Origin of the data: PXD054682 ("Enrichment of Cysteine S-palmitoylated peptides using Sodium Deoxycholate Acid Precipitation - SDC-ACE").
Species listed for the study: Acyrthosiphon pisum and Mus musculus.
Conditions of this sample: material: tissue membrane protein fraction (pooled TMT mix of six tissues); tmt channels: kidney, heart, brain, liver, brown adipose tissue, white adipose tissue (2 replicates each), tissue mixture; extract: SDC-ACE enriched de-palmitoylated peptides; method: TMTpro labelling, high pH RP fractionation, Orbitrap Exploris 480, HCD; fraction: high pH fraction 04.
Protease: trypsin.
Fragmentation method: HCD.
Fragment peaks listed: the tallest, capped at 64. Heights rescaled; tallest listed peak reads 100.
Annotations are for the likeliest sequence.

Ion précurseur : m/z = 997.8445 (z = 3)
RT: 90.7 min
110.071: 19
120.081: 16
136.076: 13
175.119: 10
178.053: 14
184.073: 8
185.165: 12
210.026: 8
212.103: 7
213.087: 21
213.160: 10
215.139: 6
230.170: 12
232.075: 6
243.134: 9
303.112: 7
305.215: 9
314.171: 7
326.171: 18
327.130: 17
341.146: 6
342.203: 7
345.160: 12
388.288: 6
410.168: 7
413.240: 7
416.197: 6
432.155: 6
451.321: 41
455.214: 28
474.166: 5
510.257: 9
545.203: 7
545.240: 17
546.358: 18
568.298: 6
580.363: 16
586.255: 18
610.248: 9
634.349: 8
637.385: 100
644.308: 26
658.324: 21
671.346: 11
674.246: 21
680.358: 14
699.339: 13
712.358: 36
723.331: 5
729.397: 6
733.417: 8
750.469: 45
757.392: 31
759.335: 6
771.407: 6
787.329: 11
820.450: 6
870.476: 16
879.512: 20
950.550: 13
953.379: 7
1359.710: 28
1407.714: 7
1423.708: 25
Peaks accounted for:
m/z 451.321: y1 +K[TMTpro]
m/z 580.363: y2 +E
m/z 637.385: y3 +G
m/z 750.469: y4 +I
m/z 879.512: y5 +E
m/z 950.550: y6 +A
m/z 1423.708: y11
m/z 712.358: y11++
m/z 213.160: b2 +VI
m/z 342.203: b3 +E
m/z 413.240: b4 +A
m/z 644.308: b6 +C[Carbamidomethyl]A
m/z 757.392: b7 +L
m/z 870.476: b8 +L
m/z 185.165: a2
m/z 729.397: a7
m/z 213.087: PD internal
m/z 215.139: IE-CO internal
m/z 232.075: AC[Carbamidomethyl] internal
m/z 243.134: IE internal
m/z 303.112: AC[Carbamidomethyl]A internal
m/z 314.171: IEA internal
m/z 326.171: LPD internal
m/z 345.160: C[Carbamidomethyl]AL internal
m/z 416.197: AC[Carbamidomethyl]AL internal
m/z 432.155: EAC[Carbamidomethyl]A internal
m/z 455.214: PDLE internal
m/z 474.166: P[Oxidation]GGDM internal
m/z 545.203: P[Oxidation]GGDMA internal
m/z 586.255: PDLEM internal
m/z 699.339: PDLEML internal
m/z 305.215: tag ion
First choice: VIEAC[Carbamidomethyl]ALLPDLEMLP[Oxidation]GGDMAEIGEK[TMTpro]
How sure: 0.55
Also possible: VIEAC[Carbamidomethyl]ALLPDLEMLPGGDM[Oxidation]AEIGEK[TMTpro] - 0.40
Precursor neutral mass: 2990.512 Da